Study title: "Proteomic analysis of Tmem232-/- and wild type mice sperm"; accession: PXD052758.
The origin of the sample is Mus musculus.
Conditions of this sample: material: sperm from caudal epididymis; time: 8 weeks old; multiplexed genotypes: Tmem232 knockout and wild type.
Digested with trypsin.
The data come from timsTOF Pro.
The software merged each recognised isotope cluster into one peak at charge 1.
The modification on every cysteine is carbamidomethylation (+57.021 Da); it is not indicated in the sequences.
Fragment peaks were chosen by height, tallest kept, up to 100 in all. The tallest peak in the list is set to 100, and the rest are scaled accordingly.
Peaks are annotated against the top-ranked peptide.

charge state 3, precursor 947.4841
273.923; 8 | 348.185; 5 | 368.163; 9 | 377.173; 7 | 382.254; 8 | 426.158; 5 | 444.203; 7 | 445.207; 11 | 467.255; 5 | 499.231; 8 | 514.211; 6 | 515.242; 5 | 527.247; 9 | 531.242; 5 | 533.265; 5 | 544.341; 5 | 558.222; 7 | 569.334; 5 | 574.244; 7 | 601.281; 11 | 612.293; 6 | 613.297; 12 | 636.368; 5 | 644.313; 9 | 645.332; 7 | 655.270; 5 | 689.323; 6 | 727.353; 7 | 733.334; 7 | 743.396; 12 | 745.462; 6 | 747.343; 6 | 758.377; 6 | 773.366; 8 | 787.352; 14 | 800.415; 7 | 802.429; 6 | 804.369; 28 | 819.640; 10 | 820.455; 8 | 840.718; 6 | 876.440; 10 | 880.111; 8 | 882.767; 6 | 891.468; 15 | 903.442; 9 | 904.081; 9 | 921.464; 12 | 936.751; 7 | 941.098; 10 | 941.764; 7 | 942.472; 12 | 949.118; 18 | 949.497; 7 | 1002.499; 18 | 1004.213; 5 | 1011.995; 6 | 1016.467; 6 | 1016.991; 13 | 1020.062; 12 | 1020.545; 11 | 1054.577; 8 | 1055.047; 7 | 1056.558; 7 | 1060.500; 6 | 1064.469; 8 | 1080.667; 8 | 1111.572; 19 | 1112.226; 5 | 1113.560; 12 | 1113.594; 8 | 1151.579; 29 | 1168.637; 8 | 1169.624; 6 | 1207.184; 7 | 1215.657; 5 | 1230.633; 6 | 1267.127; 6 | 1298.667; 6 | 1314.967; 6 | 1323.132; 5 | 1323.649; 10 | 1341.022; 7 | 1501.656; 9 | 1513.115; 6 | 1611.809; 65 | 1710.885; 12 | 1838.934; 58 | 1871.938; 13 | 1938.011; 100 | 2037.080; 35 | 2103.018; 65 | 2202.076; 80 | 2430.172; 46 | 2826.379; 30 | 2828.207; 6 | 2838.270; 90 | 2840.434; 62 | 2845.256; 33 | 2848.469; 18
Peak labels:
y14 1611.809
y15 1710.885
y16++ 891.468
y17 1838.934
y18 1938.011
y19 2037.080
y20++ 1054.577
y21++ 1111.572
b4 377.173
b7 733.334
b8 804.369
b9 903.442
b10 1002.499
b6-H2O 601.281
b8-NH3 787.352
b12-NH3 1113.560
precursor 2840.434
Best hit: TTSSEINAVVGAVPSMCHPIFGVPTIR (confidence 0.90)
Calculated monoisotopic mass: 2839.4361 Da; Precursor error: -2.0 ppm; Share of listed intensity explained: 33%; Bond coverage: 9 of 26; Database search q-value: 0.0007; Source protein: EF-hand domain-containing family member B (Efhb, Q8CDU5); Protein positions: 720-746; Protein's organism: Mus musculus; Order taken from the database: T1-S4, E5-I6, P14-R27